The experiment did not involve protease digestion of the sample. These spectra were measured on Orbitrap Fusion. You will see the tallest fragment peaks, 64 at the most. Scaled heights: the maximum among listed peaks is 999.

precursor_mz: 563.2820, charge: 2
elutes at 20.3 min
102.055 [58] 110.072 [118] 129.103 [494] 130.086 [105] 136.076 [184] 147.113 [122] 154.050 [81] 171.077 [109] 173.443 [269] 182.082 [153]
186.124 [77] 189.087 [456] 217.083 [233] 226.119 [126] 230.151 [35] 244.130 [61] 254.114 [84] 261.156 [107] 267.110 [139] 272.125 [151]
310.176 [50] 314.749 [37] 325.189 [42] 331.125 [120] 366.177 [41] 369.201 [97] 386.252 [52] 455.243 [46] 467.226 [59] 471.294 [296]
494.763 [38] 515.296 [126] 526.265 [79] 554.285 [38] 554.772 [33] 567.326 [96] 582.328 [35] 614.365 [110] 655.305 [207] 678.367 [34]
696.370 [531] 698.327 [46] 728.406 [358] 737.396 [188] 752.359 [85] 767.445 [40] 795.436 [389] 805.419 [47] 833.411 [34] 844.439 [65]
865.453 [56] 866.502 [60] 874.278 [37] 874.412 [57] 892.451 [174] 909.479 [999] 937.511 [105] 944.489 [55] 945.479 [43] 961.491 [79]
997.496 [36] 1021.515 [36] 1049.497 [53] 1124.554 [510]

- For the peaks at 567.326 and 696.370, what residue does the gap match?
  The gap equals 129.044 and corresponds to glutamate (E), which has a residue mass of 129.043.

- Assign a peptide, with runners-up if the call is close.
  SENVERTKY (near certain, 99%)

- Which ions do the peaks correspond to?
  immonium E = 102.06 | immonium Y = 136.08 | y1 = 182.08 | a2 = 189.09 | b2 = 217.08 | int TK = 230.15 | y2 = 310.18 | b3 = 331.13 | int RTK = 386.25 | y7 2+ = 455.24 | int ERTK = 515.30 | precursor-NH3 2+ = 554.77 | y4 = 567.33 | y5 = 696.37 | y6 = 795.44 | y7-NH3 = 892.45 | y7 = 909.48 | b8 = 944.49

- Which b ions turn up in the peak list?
  b2, b3 and b8.

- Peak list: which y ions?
  y1, y2, y4, y5, y6 and y7.